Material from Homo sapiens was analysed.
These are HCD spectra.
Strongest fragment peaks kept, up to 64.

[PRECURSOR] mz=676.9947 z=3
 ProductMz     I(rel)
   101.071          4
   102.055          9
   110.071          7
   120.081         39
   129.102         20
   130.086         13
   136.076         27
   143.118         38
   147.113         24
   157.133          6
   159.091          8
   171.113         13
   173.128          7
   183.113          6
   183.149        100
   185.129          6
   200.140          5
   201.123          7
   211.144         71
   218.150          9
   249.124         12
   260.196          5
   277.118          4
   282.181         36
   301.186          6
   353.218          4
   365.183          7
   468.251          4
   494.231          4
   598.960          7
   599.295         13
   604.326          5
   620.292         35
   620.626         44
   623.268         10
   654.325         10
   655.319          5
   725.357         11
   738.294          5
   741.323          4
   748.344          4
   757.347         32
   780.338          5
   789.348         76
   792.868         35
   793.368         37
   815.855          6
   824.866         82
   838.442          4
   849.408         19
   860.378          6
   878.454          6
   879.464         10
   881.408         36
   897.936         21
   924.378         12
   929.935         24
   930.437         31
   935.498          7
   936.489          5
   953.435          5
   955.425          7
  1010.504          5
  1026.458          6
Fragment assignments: 147.113 (y1+ +K), 218.150 (y2+ +A), 365.183 (y3+ +M(ox)), 494.231 (y4+ +E), 623.268 (y5+ +E), 738.294 (y6+ +D), 924.378 (y7+ +W), 789.348 (y13++), 824.866 (y14++ +A), 881.408 (y15++ +L), 929.935 (y16++ +P), 620.292 (y16+++), 171.113 (b2+ +AV), 129.102 (y1-H2O+), 130.086 (y1-NH3+), 200.140 (y2-H2O+), 201.123 (y2-NH3+), 301.186 (y3-CH4SO+), 860.378 (y7-CH4SO+), 757.347 (y13-CH4SO++), 780.338 (y13-H2O++), 792.868 (y14-CH4SO++), 815.855 (y14-H2O++), 849.408 (y15-CH4SO++), 897.936 (y16-CH4SO++), 143.118 (a2+), 282.181 (PLA internal), 654.325 (PGRDLD internal), 102.055 (E immonium), 159.091 (W immonium), 620.626 (y16+++ iso1), 793.368 (y14-CH4SO++ iso1), 930.437 (y16++ iso1)
Candidate: AVPLAPGRDLDWDEEM(ox)AK (99%)
Mods: oxidation on M16 | Chemical formula: C88H137N23O30S | Error: +0.0 ppm | Bonds covered: 11 of 17 | Species: Homo sapiens | Residues the ladder does not order: A1-V2, P6-D11